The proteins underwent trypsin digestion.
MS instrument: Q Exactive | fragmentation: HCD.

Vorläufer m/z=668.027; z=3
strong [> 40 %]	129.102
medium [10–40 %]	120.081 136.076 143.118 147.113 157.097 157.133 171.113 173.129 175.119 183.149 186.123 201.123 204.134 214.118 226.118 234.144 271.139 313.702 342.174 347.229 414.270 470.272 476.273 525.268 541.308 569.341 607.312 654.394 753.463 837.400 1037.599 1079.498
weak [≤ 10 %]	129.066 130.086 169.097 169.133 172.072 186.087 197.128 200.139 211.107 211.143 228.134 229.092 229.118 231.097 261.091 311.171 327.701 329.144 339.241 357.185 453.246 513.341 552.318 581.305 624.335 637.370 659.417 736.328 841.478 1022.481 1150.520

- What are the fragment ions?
  y1 +K = 147.113 | y2 +S = 234.144 | y3 +L = 347.229 | y4 +E = 476.273 | y5 +M = 607.312 | y7 +TE = 837.400 | y10 +GGA = 1022.481 | y11 +G = 1079.498 | b5 = 541.308 | b6 +L = 654.394 | b6++ = 327.701 | b7 +V = 753.463 | b11 = 1037.599 | y1-H2O = 129.102 | y1-NH3 = 130.086 | b6-NH3 = 637.370 | a2 = 157.133 | internal GGG = 172.072 | internal AGG = 186.087 | internal VAG = 228.134 | internal IKNN = 470.272

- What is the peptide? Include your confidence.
  * AIKNNLVVAGGGATEMELSK | confident

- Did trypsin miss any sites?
  It contains 1, located after K3.

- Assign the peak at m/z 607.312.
  The peak at m/z 607.312 belongs to y5, i.e. the last 5 residues (MELSK), charge 1+.

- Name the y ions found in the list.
  y1, y2, y3, y4, y5, y7, y10 and y11.

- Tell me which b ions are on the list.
  b5, b6, b7 and b11.